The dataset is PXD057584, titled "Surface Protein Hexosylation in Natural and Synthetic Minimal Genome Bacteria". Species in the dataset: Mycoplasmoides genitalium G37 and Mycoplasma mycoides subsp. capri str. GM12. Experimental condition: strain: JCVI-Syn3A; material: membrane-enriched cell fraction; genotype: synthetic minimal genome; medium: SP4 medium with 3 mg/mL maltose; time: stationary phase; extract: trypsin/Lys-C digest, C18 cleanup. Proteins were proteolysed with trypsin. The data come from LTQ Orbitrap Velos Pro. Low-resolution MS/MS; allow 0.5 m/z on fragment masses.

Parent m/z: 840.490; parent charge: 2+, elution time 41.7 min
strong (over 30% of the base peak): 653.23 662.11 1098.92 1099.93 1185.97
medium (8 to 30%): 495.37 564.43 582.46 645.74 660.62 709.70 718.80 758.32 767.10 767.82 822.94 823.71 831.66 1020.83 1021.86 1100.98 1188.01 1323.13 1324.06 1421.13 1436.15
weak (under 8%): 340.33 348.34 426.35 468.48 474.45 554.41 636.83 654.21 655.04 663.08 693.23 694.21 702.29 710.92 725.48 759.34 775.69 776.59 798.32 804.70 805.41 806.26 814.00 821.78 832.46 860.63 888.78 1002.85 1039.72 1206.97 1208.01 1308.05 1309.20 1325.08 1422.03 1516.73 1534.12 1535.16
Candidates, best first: {"FPLHSPIIDSVTLIK": "secure, 99%"}
PTMs: none
Monoisotopic mass: 1678.9658 Da
Cleavages seen: 12 of 14
Protein match: Large ribosomal subunit protein bL19 (rplS, Q6MTI0)
Protein positions: 81-95
Specificity: one end was not made by the enzyme
Peak labels: 474.45 -> y4 | 660.62 -> y6 | 775.69 -> y7 | 888.78 -> y8 | 1098.92 -> y10 | 1185.97 -> y11 | 1323.13 -> y12 | 662.11 -> y12^2 | 1436.15 -> y13 | 718.80 -> y13^2 | 767.10 -> y14^2 | 495.37 -> b4 | 582.46 -> b5 | 1020.83 -> b9 | 1206.97 -> b11 | 1308.05 -> b12 | 1421.13 -> b13 | 1534.12 -> b14 | 653.23 -> y12-H2O^2 | 709.70 -> y13-H2O^2 | 758.32 -> y14-H2O^2 | 340.33 -> b3-H2O | 564.43 -> b5-H2O | 1002.85 -> b9-H2O | 645.74 -> b12-H2O^2 | 831.66 -> precursor-H2O^2 | 1021.86 -> b9 13C | 1099.93 -> y10 13C | 1208.01 -> b11 13C | 1324.06 -> y12 13C | 1422.03 -> b13 13C | 1535.16 -> b14 13C